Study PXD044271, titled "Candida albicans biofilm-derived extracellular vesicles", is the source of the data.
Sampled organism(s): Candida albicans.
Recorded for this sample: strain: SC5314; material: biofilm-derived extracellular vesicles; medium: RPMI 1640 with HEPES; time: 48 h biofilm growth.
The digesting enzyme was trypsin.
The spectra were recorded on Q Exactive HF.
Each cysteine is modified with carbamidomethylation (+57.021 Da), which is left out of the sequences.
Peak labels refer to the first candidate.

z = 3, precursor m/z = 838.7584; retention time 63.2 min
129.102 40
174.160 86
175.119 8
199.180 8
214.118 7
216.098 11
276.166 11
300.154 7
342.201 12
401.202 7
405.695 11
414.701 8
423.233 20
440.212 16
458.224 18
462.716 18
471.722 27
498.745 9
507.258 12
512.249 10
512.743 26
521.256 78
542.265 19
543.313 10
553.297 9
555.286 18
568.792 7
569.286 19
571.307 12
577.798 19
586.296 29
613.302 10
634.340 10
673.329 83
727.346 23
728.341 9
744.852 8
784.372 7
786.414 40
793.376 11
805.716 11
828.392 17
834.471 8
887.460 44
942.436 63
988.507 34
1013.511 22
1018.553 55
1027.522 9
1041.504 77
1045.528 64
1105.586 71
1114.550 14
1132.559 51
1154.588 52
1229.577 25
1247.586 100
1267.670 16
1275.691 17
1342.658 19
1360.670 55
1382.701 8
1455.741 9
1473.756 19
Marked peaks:
175.119	y1
276.166	y2
423.233	y3
586.296	y4
673.329	y5
786.414	y6
887.460	y7
988.507	y8
1045.528	y9
1132.559	y10
1247.586	y11
1360.670	y12
1473.756	y13
542.265	b5
613.302	b6
727.346	b7
828.392	b8
414.701	b8++
942.436	b9
471.722	b9++
1041.504	b10
521.256	b10++
1154.588	b11
577.798	b11++
1267.670	b12
634.340	b12++
1382.701	b13
1027.522	y9-H2O
1114.550	y10-H2O
1229.577	y11-H2O
1342.658	y12-H2O
1455.741	y13-H2O
405.695	b8-H2O++
462.716	b9-H2O++
512.249	b10-H2O++
512.743	b10-NH3++
568.792	b11-H2O++
569.286	b11-NH3++
1013.511	a10
214.118	int NV
216.098	int NT
342.201	int LLD
Putative peptide: GRNVDANTNVLLDSGTTISYFTR - secure
Modified residues: none
Theoretical neutral mass: 2513.2510 Da
Precursor mass error: +0.9 ppm
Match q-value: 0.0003
Protein match: Secreted aspartic protease 5 (SAP5, P43094)
Protein positions: 282-304
Species: Candida albicans